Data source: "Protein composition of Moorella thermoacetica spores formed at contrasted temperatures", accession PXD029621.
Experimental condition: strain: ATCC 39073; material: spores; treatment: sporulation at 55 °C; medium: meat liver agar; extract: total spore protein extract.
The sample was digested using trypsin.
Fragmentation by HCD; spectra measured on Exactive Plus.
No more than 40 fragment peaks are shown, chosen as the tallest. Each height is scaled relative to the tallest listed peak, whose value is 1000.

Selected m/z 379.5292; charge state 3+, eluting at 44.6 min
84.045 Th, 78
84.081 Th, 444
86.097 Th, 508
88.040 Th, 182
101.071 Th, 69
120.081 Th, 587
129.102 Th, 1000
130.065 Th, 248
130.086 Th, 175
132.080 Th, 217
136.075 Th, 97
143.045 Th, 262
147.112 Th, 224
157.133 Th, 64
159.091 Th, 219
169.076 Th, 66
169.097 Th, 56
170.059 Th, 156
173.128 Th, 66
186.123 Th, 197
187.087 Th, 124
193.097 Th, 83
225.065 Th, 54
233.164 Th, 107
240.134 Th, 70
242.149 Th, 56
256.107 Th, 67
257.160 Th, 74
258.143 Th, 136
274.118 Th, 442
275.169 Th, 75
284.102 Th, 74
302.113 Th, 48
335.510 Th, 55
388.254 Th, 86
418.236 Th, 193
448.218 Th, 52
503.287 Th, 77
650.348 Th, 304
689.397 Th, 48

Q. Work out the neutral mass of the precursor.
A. The calculation (m/z − 1.00728) × 3 returns 1135.566 Da.

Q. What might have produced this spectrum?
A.
- DWGKFDIQK (confidence 0.99)

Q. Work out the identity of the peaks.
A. immonium Q-NH3 (84.05); immonium K-NH3 (84.08); immonium L/I (86.10); a1 (88.04); immonium Q (101.07); immonium F (120.08); y1-H2O (129.10); y1-NH3 (130.09); y1 (147.11); immonium W (159.09); internal-GK (186.12); internal-IQ (242.15); y2-H2O (257.16); y2-NH3 (258.14); a2 (274.12); y2 (275.17); b2-H2O (284.10); b2 (302.11); y3 (388.25); y7++ (418.24); internal-GKFD (448.22); y5 (650.35)

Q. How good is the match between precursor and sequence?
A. From the calculated m/z, 379.5293, an error of -0.4 ppm follows.

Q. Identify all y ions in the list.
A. y1, y2, y3, y5 and y7.

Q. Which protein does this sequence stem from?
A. Dissimilatory sulfite reductase alpha subunit (Moth_1601, Q2RI32), residues 305 to 313; the same sequence is also encoded elsewhere (other genes: 1).